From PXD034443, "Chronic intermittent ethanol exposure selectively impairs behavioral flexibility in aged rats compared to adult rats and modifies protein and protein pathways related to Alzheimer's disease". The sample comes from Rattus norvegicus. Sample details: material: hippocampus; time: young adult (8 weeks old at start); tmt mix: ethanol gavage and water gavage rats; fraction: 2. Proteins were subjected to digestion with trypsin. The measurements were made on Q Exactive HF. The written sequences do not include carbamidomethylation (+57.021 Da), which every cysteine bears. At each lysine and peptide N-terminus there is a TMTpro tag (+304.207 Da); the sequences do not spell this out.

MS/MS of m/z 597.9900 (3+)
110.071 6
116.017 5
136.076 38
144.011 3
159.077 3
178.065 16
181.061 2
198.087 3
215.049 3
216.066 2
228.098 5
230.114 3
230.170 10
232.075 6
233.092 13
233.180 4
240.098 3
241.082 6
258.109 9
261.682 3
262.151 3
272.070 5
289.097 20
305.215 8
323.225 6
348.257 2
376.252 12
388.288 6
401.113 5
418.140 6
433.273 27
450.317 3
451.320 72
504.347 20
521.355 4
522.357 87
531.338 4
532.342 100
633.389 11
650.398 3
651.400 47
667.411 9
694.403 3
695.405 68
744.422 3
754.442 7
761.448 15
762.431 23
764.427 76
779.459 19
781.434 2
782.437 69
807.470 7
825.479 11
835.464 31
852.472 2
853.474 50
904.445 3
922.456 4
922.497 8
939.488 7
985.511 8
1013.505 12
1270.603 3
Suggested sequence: AGVYSACQEAK
Reliability: very strong, 99%
Fragment ions: {"451.320": "y1", "522.357": "y2", "261.682": "y2^2", "651.400": "y3", "779.459": "y4", "939.488": "y5", "376.252": "b1", "433.273": "b2", "532.342": "b3", "695.405": "b4", "782.437": "b5", "853.474": "b6", "1013.505": "b7", "1270.603": "b9", "633.389": "y3-H2O", "761.448": "y4-H2O", "762.431": "y4-NH3", "922.456": "y5-NH3", "764.427": "b5-H2O", "835.464": "b6-H2O", "348.257": "a1", "504.347": "a3", "667.411": "a4", "754.442": "a5", "825.479": "a6", "985.511": "a7", "159.077": "int(SA)", "230.114": "int(QE-CO)", "232.075": "int(AC)", "240.098": "int(QE-H2O)", "258.109": "int(QE)", "289.097": "int(CQ)", "418.140": "int(CQE)", "136.076": "Imm-Y", "305.215": "cleaved tag"}